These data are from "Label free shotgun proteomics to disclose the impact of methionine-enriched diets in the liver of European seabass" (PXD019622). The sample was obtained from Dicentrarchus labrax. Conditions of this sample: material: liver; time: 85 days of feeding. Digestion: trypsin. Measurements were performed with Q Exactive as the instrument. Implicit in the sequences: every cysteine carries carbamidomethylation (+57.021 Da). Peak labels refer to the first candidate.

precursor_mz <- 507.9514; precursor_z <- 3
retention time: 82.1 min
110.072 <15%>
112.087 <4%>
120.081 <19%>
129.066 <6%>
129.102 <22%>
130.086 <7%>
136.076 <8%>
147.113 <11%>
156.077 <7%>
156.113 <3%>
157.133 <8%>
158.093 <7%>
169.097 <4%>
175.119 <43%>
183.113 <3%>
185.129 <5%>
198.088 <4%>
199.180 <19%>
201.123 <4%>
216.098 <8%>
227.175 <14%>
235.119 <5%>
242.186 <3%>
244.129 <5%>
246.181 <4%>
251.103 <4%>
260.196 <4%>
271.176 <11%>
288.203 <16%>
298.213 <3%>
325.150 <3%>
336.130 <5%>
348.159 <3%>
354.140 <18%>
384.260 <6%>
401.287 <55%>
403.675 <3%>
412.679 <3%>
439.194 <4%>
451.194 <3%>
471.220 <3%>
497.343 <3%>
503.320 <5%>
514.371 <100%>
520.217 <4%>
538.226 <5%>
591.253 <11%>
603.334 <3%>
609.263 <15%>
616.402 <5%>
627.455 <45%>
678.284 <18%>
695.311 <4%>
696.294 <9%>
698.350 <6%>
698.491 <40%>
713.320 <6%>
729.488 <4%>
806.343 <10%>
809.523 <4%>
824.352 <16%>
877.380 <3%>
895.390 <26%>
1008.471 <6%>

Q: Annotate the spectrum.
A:
ion	m/z
H immonium	110.072
R-NH3 immonium	112.087
int AL-CO	157.133
y1-NH3	158.093
y1	175.119
int AL	185.129
int SQ-H2O	198.088
int LL-CO	199.180
int SQ	216.098
int LL	227.175
int HP	235.119
y2-NH3	271.176
y2	288.203
int ALL	298.213
b3-H2O	336.130
b3	354.140
y3-NH3	384.260
y3	401.287
b8-H2O^2+	403.675
b8^2+	412.679
b9-H2O^2+	439.194
b4	451.194
int PSASQ	471.220
y4-NH3	497.343
y4	514.371
b5-H2O	520.217
b5	538.226
b6-H2O	591.253
b6	609.263
y5	627.455
b7-H2O	678.284
b7	696.294
y6	698.491
b8-H2O	806.343
y7-NH3	809.523
b8	824.352
b9-H2O	877.380
b9	895.390
b10	1008.471

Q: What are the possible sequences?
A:
1. TDHPSASQALLLLR: very high, 99%

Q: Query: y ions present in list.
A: y1, y2, y3, y4, y5 and y6.

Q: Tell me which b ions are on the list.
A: b3, b4, b5, b6, b7, b8, b9 and b10.

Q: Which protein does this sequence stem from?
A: Leucine rich pentatricopeptide repeat containing (lrpprc, A0A8C4NXJ6), residues 127 to 140.

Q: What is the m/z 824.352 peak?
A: Assignment for m/z 824.352: b8, i.e. the first 8 residues (TDHPSASQ), charge 1+.